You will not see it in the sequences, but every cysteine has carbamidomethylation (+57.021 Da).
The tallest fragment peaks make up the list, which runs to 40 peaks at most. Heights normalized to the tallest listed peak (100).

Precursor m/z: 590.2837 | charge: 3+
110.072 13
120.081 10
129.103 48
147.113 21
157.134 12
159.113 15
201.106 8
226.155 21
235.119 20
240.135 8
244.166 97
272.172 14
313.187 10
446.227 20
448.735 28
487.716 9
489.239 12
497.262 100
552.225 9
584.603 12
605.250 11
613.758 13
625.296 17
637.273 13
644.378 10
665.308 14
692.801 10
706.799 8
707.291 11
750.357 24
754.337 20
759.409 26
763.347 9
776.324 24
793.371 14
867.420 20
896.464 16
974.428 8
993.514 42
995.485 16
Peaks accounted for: y1 147.113, y2 244.166, y4^2 272.172, y5 644.378, y6 759.409, y7 896.464, y7^2 448.735, y8 993.514, y8^2 497.262, b7 776.324, b11^2 613.758, b12^2 706.799, b13^2 763.347, y1-18 129.103, y2-18 226.155, b2-18 240.135, b11-17^2 605.250, b13-18^2 754.337, precursor-17^3 584.603, int(PH) 235.119, int(PHDTW) 637.273, int(PHDTWL) 750.357, imm. H 110.072
Suggested sequence: KEN(+0.98)CGSVPHDTWLPK - 0.99
Chemical formula: C77H117N21O25S | Calculated monoisotopic mass: 1767.8250 Da | Error: +2.4 ppm | Share of listed intensity explained: 74% | Bond coverage: 8 of 14

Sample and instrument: The sample comes from Homo sapiens. Protease for the digest: trypsin. Method used for fragmentation: HCD.